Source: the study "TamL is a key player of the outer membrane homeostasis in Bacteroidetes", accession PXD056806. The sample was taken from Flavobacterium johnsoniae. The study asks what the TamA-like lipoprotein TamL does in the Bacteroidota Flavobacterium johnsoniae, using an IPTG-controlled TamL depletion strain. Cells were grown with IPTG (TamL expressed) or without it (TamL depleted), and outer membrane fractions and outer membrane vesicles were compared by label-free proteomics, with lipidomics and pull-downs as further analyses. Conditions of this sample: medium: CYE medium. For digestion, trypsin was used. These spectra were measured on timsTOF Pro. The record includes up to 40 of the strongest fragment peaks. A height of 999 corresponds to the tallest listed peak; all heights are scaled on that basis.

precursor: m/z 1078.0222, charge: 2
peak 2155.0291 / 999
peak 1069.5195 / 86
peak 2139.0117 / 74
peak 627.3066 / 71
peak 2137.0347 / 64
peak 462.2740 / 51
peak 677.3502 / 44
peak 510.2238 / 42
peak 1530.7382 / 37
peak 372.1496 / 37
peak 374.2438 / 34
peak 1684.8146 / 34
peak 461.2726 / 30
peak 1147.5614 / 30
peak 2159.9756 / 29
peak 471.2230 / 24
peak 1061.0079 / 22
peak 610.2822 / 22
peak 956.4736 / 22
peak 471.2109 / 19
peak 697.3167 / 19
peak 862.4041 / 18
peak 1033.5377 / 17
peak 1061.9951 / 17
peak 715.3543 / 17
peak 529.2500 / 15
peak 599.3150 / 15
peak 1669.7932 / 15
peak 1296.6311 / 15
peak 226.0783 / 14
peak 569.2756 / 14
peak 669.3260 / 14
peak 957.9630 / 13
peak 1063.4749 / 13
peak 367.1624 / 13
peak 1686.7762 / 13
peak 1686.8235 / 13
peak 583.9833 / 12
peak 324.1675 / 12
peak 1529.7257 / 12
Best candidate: ENGAVGVSFFDGNALSESNLK
Estimated confidence: 90%
Formula: C93H143N25O34
Calculated mass: 2154.0229 Da
Precursor error: +3.2 ppm
Bonds covered: 8 of 20
Source protein: DUF4015 domain-containing protein (BKM63_11285, A0A1J7BUD5)
Taxon: Flavobacterium johnsoniae
Ion assignments: 2155.0291 -> p, 1069.5195 -> p-17^2+, 627.3066 -> b7, 677.3502 -> y6, 510.2238 -> b6-18, 372.1496 -> b4, 374.2438 -> y3, 1684.8146 -> y16, 461.2726 -> y4, 1147.5614 -> y11, 471.2230 -> b5, 610.2822 -> b7-17, 956.4736 -> y19^2+, 697.3167 -> b8-17, 599.3150 -> a7, 226.0783 -> b2-18